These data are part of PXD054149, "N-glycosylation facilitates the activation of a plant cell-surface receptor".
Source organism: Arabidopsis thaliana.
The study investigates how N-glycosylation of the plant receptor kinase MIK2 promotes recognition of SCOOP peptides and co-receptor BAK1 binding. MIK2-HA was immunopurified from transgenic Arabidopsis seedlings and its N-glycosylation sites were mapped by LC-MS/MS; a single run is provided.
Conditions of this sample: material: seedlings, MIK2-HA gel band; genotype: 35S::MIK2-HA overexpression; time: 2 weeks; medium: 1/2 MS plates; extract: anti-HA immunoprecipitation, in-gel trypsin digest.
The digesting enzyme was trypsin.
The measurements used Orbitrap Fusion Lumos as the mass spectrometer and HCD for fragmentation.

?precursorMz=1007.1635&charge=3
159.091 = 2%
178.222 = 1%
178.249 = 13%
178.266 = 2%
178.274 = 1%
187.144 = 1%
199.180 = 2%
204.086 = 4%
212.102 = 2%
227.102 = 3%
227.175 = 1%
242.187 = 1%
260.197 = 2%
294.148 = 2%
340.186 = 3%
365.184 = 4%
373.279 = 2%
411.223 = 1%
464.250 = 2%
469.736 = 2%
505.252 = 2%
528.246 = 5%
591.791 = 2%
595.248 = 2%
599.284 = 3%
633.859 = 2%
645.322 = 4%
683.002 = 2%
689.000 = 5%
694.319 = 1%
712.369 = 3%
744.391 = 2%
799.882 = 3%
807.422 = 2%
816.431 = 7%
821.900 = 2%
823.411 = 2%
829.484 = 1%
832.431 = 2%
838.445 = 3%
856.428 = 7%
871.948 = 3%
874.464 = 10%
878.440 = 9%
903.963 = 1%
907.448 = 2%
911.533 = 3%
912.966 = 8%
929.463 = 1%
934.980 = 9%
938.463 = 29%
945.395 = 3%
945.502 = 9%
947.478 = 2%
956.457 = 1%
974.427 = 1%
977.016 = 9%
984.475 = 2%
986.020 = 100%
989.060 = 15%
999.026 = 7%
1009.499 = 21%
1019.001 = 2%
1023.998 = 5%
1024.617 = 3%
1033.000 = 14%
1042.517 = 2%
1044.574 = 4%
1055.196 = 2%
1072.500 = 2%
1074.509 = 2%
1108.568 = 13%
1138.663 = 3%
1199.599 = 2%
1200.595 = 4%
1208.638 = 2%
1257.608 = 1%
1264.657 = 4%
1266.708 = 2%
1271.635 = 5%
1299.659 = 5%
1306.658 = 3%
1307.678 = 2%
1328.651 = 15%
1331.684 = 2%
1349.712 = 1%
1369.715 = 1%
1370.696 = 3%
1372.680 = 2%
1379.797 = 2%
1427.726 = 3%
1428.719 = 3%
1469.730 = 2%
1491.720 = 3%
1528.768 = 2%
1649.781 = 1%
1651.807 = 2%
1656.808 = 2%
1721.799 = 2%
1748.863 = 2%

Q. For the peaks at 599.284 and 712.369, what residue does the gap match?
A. The interval measures 113.085 and matches leucine or isoleucine (L/I), residue mass 113.084.

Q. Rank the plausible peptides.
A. LLKPDSSN[Deamidated]WSAVAGTYGYVAPELAYAM[Oxidation]K (95%)

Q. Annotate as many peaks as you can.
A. 159.091 -> imm W; 199.180 -> a2; 227.175 -> b2; 294.148 -> y2; 340.186 -> internal-PEL; 365.184 -> y3; 411.223 -> internal-APEL; 464.250 -> y4-CH4SO; 469.736 -> y8++; 505.252 -> y9++; 528.246 -> y4; 591.791 -> b11-H2O++; 599.284 -> y5; 645.322 -> internal-PELAYA; 712.369 -> y6; 874.464 -> y8-CH4SO; 938.463 -> y8; 945.502 -> y9-CH4SO; 956.457 -> b18++; 1009.499 -> y9; 1033.000 -> b20-NH3++; 1042.517 -> b9; 1044.574 -> y10-CH4SO; 1108.568 -> y10; 1200.595 -> b11; 1264.657 -> y12-CH4SO; 1271.635 -> y11; 1299.659 -> b12; 1328.651 -> y12; 1370.696 -> b13; 1427.726 -> b14; 1428.719 -> b14 iso1; 1491.720 -> y13; 1528.768 -> b15; 1649.781 -> y15; 1748.863 -> b17

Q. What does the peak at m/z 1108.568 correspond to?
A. m/z 1108.568: y10, the last 10 residues (VAPELAYAMK), charge 1+.

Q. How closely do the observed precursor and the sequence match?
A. Compared with the calculated m/z (1007.1634), the error amounts to +0.1 ppm.

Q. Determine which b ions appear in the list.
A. b2, b9, b11, b12, b13, b14, b15, b17 and b18.